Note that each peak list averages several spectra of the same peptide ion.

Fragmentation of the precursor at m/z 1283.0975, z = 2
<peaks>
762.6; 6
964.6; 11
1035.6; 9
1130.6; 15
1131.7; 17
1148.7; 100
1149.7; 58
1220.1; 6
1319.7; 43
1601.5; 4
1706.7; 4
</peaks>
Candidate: [+42.0106]-MISRS[+79.9663]YTN[+0.9840]LLDLASGNFPVMGR (0.20) / [+42.0106]-MIS[+79.9663]RSYTN[+0.9840]LLDLASGNFPVMGR (0.20) / [+42.0106]-MISRSYT[+79.9663]N[+0.9840]LLDLASGNFPVMGR (0.15) / other (0.45)
Same sequence; the site is what is uncertain.
Peak annotations for the leading candidate: b(6)-H3PO4 = 762.6, y(9) = 964.6, y(10) = 1035.6, y(11)-H2O = 1130.6, y(11)-NH3 = 1131.7, y(11) = 1148.7, y(11) isotope = 1149.7, b(11)-H3PO4 = 1319.7, b(13) = 1601.5

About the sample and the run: Organism: Arabidopsis thaliana. Fragmentation method: CID. Expect fragment mass errors of up to 0.5 m/z.